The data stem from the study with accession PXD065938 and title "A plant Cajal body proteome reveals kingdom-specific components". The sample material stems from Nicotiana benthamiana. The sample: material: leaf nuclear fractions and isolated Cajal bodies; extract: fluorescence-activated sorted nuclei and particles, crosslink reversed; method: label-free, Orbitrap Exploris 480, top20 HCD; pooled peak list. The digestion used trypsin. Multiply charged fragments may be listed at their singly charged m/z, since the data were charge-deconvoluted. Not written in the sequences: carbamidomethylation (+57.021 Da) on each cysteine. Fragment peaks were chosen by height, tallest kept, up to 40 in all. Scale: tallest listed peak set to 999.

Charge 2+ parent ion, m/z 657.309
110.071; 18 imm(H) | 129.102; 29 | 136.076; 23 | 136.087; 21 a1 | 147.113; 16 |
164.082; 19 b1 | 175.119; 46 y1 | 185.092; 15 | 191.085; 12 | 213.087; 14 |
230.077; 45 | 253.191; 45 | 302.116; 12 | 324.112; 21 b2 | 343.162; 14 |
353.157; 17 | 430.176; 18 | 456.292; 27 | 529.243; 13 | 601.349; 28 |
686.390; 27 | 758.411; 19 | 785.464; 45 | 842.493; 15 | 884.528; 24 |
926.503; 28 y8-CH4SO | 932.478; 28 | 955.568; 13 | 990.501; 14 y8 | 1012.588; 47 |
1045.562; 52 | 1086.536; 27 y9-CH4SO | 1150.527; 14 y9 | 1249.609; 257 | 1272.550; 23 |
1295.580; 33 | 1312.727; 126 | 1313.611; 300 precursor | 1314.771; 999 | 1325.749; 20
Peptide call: (+26)-HCNM(ox)VLENVR
Confidence: 30%